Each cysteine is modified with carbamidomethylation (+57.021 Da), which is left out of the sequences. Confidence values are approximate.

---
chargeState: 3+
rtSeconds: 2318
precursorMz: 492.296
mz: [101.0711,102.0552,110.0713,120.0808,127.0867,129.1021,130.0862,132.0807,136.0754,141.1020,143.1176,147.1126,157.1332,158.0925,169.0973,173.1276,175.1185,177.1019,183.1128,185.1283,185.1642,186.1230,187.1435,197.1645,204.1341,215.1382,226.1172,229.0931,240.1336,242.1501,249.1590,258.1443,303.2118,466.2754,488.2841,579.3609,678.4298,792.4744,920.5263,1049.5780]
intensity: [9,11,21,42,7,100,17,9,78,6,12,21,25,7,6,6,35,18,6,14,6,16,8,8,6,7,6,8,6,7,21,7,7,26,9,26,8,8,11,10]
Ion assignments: 175.1185 (y1+), 303.2118 (y2+), 466.2754 (y3+), 579.3609 (y4+), 678.4298 (y5+), 792.4744 (y6+), 920.5263 (y8+), 1049.5780 (y9+), 158.0925 (y1-NH3+), 102.0552 (imm. E), 136.0754 (imm. Y)
Candidates, best first:
  KIALEGANVIYKR (prob. 99%)
PTMs: none; Formula: C67H115N19O18; Theoretical neutral mass: 1473.8667 Da; Cleavages seen: 8 of 12

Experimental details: Material from Homo sapiens was analysed. Sample details: strain: HUVEC (primary human umbilical vein endothelial cells); material: endothelial cells; treatment: interleukin 1-beta; extract: cytoplasmic fraction; method: Q Exactive, data-dependent acquisition, label-free. Cleavage enzyme: trypsin. Peptide fragmentation: HCD.